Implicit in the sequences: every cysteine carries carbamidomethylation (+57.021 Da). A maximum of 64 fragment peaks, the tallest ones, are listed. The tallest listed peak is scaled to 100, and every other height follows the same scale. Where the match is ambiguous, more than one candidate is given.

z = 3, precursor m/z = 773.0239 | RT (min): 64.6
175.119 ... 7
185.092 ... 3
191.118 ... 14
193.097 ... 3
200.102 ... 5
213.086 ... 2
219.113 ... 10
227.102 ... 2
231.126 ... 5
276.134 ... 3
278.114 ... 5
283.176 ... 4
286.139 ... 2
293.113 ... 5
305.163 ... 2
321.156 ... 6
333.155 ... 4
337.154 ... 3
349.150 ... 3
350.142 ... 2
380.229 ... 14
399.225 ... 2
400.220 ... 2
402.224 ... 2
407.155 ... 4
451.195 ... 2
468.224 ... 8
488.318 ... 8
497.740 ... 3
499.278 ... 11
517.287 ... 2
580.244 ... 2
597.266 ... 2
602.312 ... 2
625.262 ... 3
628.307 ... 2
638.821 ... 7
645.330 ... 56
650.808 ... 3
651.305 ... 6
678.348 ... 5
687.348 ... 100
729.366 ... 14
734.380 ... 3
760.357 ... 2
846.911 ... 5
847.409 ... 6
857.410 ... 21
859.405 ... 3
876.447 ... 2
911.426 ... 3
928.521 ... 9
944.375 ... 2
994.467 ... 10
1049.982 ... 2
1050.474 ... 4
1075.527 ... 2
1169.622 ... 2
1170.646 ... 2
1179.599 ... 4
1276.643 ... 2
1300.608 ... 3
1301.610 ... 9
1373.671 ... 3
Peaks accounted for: 175.119 [y1]; 231.126 [y4^2+]; 645.330 [y6]; 760.357 [y7]; 857.410 [y8]; 994.467 [y9]; 497.740 [y9^2+]; 1276.643 [y12]; 638.821 [y12^2+]; 687.348 [y13^2+]; 846.911 [y16^2+]; 911.426 [y17^2+]; 1049.982 [y20^2+]; 219.113 [b2]; 276.134 [b3]; 333.155 [b4]; 625.262 [b6]; 944.375 [b9]; 628.307 [y6-NH3]; 678.348 [y13-H2O^2+]; 191.118 [a2]; 305.163 [a4]; 597.266 [a6]; 185.092 [int. PS]; 213.086 [int. DP]; 278.114 [int. GGY]; 283.176 [int. PGK]; 293.113 [int. YE]; 349.150 [int. AGGY]; 380.229 [int. PPGK]; 407.155 [int. GGYE]; 517.287 [int. PPGKH]; 847.409 [y16^2+ isotope]
First choice: FAGGYEFGDPPGKHPDPSGQTR (prob. 0.99)
Modified residues: none; Elemental formula: C103H145N29O33; Calculated monoisotopic mass: 2316.0560 Da; Backbone bonds with an ion: 13 of 21; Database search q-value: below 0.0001; Protein: Uncharacterized protein (SPO0628a, V5UYD9); Neutral mass: 2316.050 Da; Order not fixed by the main ion series: F1-A2, F7-D9, P11-K13, P17-S18, G19-T21

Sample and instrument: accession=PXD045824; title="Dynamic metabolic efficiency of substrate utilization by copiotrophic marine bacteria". Species in the dataset: Alteromonas macleodii and Ruegeria pomeroyi DSS-3. Conditions of this sample: strain: DSS-3; material: cells; medium: acetate. Proteins were subjected to digestion with trypsin. The spectra were recorded on Orbitrap Fusion.